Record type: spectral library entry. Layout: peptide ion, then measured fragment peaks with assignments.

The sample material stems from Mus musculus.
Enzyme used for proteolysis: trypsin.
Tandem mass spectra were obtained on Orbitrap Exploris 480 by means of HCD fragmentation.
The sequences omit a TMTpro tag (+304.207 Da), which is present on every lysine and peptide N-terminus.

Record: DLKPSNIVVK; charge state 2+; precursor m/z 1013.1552
[230.17]=308;
[233.18]=63;
[305.22]=250 "cleaved tag";
[388.29]=158;
[412.22]=58 "PSNI internal";
[420.24]=295 "b1";
[451.32]=537 "y1";
[511.29]=59 "PSNIV internal";
[533.33]=113 "b2";
[546.40]=87 "LK internal";
[550.39]=389 "y2";
[632.39]=141 "b6++";
[649.46]=289 "y3";
[688.93]=151 "b7++";
[738.46]=156 "b8++";
[762.55]=77 "y4";
[803.54]=97 "y9++";
[809.51]=78;
[876.60]=63 "y5";
[905.56]=64;
[937.64]=248 "a3";
[965.64]=1000 "b3";
[1042.66]=59 "y7-H2O";
[1060.68]=643 "y7";
[1263.76]=194 "b6";
[1320.80]=62;
[1348.86]=67 "a7";
[1376.85]=208 "b7";
[1419.87]=71;
[1450.94]=59;
[1475.92]=236 "b8";
[1574.99]=173 "b9";
[1606.07]=58 "y9";
[1796.14]=87;
[1853.17]=80;
[1864.18]=150;
[1865.17]=243;
[1868.18]=248;
[1869.18]=341;
[1870.18]=500
How sure: 0.99

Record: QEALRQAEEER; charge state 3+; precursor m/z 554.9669
[157.11]=101 "y1-H2O";
[158.09]=220 "y1-NH3";
[175.12]=1000 "y1";
[304.16]=997 "y2";
[305.22]=146 "cleaved tag";
[394.11]=155;
[433.21]=153 "y3";
[433.28]=171 "b1";
[451.32]=168;
[451.78]=106 "b5++";
[474.91]=164;
[476.87]=142;
[494.88]=164;
[536.86]=144;
[551.29]=341 "y9++";
[562.25]=117 "y4";
[562.32]=351 "b2";
[601.85]=125;
[615.85]=233 "b8++";
[633.29]=227 "y5";
[633.36]=326 "b3";
[666.87]=152;
[680.37]=229 "b9++";
[731.39]=103;
[742.87]=274;
[744.32]=121 "y6-NH3";
[745.38]=160;
[750.88]=278;
[751.38]=325;
[751.88]=813;
[753.89]=478;
[754.39]=806;
[761.35]=398 "y6";
[900.42]=206 "y7-NH3";
[954.50]=125;
[1013.51]=120 "y8-NH3";
[1084.55]=217 "y9-NH3";
[1170.59]=104;
[1200.60]=115;
[1213.59]=164 "y10-NH3"
How sure: 0.99

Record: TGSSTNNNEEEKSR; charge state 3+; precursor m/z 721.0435
[175.12]=371 "y1";
[230.17]=322;
[262.15]=120 "y2";
[305.22]=173 "cleaved tag";
[406.27]=255 "b1";
[463.29]=143 "b2";
[550.32]=172 "b3";
[637.35]=176 "b4";
[657.35]=306;
[689.35]=227;
[715.37]=303 "prec-NH3+++";
[738.40]=173 "b5";
[823.50]=161 "y4";
[852.44]=139 "b6";
[878.43]=209 "y13++";
[928.96]=190;
[952.55]=162 "y5";
[966.48]=266 "b7";
[986.98]=133;
[991.48]=114;
[991.98]=306;
[993.99]=298;
[994.99]=446;
[1000.00]=246;
[1000.50]=562;
[1000.99]=1000;
[1081.59]=119 "y6";
[1195.63]=119 "y7";
[1309.68]=107 "y8";
[1423.72]=177 "y9";
[1755.86]=156 "y13";
[1821.83]=121;
[1830.84]=130;
[1833.86]=178;
[1836.86]=167;
[1838.84]=261;
[1840.84]=305;
[1844.87]=162;
[1846.86]=257;
[1850.88]=414
How sure: 0.99